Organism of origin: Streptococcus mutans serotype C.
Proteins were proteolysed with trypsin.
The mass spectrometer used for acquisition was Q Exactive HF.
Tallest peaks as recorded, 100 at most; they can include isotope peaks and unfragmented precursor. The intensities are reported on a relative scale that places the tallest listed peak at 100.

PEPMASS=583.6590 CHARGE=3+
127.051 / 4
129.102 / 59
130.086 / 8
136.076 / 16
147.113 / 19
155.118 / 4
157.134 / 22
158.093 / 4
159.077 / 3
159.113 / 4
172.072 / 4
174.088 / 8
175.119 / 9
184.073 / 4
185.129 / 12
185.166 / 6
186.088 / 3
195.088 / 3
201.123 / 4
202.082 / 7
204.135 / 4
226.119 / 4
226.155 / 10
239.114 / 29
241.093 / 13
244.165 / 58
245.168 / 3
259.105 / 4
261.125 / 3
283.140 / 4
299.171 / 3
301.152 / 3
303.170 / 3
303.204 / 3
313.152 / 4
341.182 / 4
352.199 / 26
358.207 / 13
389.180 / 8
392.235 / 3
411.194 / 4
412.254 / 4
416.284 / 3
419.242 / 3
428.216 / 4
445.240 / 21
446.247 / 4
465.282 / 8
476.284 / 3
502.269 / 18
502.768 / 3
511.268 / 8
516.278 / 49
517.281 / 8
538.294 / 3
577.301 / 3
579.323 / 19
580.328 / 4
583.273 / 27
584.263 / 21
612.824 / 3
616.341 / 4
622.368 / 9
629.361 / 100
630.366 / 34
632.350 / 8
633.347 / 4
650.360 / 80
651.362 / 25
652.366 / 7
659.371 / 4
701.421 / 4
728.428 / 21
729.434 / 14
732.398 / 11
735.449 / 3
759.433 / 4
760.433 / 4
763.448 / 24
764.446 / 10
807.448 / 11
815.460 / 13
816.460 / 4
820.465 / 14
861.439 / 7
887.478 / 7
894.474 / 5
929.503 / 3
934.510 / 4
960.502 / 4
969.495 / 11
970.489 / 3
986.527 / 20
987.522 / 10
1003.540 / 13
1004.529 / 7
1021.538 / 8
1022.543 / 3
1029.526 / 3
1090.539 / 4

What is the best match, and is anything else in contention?
THLLNAIGNSVLASNPK (almost certain)

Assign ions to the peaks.
y1-H2O: 129.10
y1-NH3: 130.09
y1: 147.11
internal-AI-CO: 157.13
internal-NA-CO: 158.09
internal-AS: 159.08
internal-GN: 172.07
internal-NS-CO: 174.09
internal-NS-H2O: 184.07
internal-AI: 185.13
internal-NA: 186.09
internal-NS: 202.08
y2-H2O: 226.16
b2: 239.11
internal-GNS-H2O: 241.09
y2: 244.17
y2 isotope: 245.17
internal-GNS: 259.11
internal-NSV-H2O: 283.14
internal-LNA: 299.17
internal-NSV: 301.15
y3-NH3: 341.18
b3: 352.20
y3: 358.21
internal-LLNA: 412.25
y4-NH3: 428.22
y4: 445.24
y4 isotope: 446.25
b4: 465.28
b10-H2O++: 502.27
b10-H2O++ isotope: 502.77
y5: 516.28
y5 isotope: 517.28
b5: 579.32
b5 isotope: 580.33
a6: 622.37
y6: 629.36
y6 isotope: 630.37
b6-H2O: 632.35
b6: 650.36
b6 isotope: 651.36
b6 2nd isotope: 652.37
y7: 728.43
y7 isotope: 729.43
a7: 735.45
b7: 763.45
b7 isotope: 764.45
y8: 815.46
y8 isotope: 816.46
b8: 820.47
y9: 929.50
b9: 934.51
y10-NH3: 969.50
y10: 986.53
y10 isotope: 987.52
b10-H2O: 1003.54
b10: 1021.54
b10 isotope: 1022.54